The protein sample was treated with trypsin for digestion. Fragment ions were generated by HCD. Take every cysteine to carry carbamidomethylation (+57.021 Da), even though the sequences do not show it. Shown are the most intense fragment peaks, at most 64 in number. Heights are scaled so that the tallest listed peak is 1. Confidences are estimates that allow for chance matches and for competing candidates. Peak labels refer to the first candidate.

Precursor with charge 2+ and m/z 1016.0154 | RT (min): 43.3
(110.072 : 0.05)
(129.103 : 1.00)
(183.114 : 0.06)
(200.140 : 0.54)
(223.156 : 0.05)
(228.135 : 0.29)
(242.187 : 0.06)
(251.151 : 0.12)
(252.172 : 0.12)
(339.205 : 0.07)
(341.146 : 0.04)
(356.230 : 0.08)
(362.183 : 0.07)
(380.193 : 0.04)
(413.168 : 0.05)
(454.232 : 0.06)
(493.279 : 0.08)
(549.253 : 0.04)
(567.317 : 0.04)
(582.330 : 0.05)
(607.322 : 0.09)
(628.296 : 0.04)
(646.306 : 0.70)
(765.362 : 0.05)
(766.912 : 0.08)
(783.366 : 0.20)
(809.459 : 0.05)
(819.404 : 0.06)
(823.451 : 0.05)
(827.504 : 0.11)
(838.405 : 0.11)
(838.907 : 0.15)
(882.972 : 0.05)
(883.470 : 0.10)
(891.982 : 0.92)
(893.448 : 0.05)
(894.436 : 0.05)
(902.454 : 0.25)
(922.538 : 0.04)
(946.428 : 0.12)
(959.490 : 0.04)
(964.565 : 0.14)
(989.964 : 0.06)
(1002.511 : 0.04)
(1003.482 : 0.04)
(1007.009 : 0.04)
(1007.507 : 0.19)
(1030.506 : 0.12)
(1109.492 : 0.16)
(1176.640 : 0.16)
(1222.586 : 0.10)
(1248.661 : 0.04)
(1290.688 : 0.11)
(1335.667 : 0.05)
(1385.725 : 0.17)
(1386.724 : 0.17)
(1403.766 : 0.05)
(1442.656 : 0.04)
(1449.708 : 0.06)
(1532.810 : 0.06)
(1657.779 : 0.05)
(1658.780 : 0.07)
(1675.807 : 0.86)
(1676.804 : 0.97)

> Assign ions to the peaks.
549.25 -> y5; 646.31 -> y6 +P; 783.37 -> y7 +H; 946.43 -> y8 +Y; 1109.49 -> y9 +Y; 1222.59 -> y10 +L; 1335.67 -> y11 +L; 1449.71 -> y12 +N; 1675.81 -> y14 +PE; 838.41 -> y14^2; 902.45 -> y15^2 +K; 228.14 -> b2 +NL; 356.23 -> b3 +K; 582.33 -> b5 +PE; 809.46 -> b7 +NL; 922.54 -> b8 +L; 1248.66 -> b10 +YY; 1385.73 -> b11 +H; 129.10 -> y1-H2O; 628.30 -> y6-H2O; 765.36 -> y7-H2O; 1657.78 -> y14-H2O; 1658.78 -> y14-NH3; 893.45 -> y15-H2O^2; 339.21 -> b3-NH3; 200.14 -> a2; 1007.01 -> prec-H2O^2; 1007.51 -> prec-NH3^2; 242.19 -> internal LK; 341.15 -> internal PEN; 413.17 -> internal PGEE; 454.23 -> internal PENL; 567.32 -> internal PENLL; 110.07 -> Imm-H; 838.91 -> y14^2 isotope; 1386.72 -> b11 isotope; 1676.80 -> y14 isotope

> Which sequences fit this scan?
NLKPENLLYYHPGEESK
Chance of being right: 99%
Competing matches: n/a

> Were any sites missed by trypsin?
No, none.